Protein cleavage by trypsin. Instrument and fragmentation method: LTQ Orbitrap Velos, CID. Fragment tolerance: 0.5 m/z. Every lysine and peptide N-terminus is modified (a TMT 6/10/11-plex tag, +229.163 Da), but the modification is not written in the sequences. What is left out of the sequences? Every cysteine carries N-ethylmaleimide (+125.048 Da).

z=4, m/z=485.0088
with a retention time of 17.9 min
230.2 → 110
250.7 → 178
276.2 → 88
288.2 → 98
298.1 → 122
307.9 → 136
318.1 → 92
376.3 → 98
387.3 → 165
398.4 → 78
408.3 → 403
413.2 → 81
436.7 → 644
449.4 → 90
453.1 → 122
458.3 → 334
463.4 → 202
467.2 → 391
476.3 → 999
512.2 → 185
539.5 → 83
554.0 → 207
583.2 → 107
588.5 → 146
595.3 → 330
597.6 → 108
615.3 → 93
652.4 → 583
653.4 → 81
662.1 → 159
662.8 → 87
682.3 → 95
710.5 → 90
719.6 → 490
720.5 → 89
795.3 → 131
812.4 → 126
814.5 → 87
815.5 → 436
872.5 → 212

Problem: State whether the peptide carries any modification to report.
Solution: None.

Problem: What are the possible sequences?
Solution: LRDHLLESEDSHTR 0.99

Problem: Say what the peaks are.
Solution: b(10)^2+ (719.6), b(7)^2+ (554.0), y(4)^2+ or b(2)^2+ (250.7), b(9)^2+ (662.1), b(8)-H2O^2+ or b(13)^3+ (588.5), b(3)^2+ (307.9), b(8)^2+ (597.6), b(4)^2+ (376.3), y(5) (615.3), y(2) (276.2), y(11)^2+ (662.8), y(3) (413.2)

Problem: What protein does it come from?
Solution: Thyroid hormone receptor interactor 11 (Trip11, B2RY51), residues 1581 to 1594.

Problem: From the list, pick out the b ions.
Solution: b3, b4, b7, b8, b9 and b10.

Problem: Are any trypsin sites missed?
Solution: 1; cleavage was missed after R2.